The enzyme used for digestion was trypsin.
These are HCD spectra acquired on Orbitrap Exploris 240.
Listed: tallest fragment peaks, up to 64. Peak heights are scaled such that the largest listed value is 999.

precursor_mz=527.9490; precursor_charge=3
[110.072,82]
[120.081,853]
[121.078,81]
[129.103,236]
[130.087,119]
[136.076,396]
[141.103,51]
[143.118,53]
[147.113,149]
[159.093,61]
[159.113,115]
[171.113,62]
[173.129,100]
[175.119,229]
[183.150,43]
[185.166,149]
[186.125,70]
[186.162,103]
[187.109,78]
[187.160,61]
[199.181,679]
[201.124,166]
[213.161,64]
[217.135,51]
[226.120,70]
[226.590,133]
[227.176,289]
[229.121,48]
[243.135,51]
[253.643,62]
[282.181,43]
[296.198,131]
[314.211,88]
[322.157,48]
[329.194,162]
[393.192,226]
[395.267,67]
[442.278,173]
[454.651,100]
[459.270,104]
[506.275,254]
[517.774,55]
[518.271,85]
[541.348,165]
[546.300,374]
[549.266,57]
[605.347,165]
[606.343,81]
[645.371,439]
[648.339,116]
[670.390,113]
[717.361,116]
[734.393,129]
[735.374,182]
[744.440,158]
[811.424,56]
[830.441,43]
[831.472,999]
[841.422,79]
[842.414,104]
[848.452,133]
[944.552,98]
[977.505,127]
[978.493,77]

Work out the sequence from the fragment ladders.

Precursor neutral mass is 1580.825 Da (m/z 527.9490, charge state 3+).

y series (read from the C-terminus; start 19.018, water plus a proton):
y1 175.119: +156.101 = R
y2 322.157: +147.038 = M(+15.99)
y3 393.192: +71.035 = A
y4 506.275: +113.083 = L/I
y5 605.347: +99.072 = V
y6 734.393: +129.046 = E
From: last y ion; to: whole peptide (MH+); difference: 847.44 = a gap (residues unknown)

b series (read from the N-terminus; start 1.007, a proton):
b ion 549.266: +548.259 = a gap (residues unknown)
b ion 648.339: +99.073 = V
b ion 735.374: +87.035 = S
b ion 848.452: +113.078 = L/I
b ion 977.505: +129.053 = E

Reading, N- to C-terminus: {548.259}VSLEVLAM[Oxidation]R (unresolved stretches are given as masses). Any L could be I.

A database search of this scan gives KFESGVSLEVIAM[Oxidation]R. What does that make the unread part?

548.259 = KFESG (calculated 548.259)
Calculated mass 1580.823 Da; observed 1580.825 Da.

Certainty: 99%
Peak annotations:
- 120.081: imm F
- 175.119: y1
- 253.643: y4^2
- 322.157: y2
- 329.194: y3-CH4SO
- 393.192: y3
- 442.278: y4-CH4SO
- 506.275: y4
- 541.348: y5-CH4SO
- 549.266: b5
- 605.347: y5
- 648.339: b6
- 670.390: y6-CH4SO
- 717.361: b7-H2O
- 734.393: y6
- 735.374: b7
- 830.441: b8-H2O
- 848.452: b8
- 977.505: b9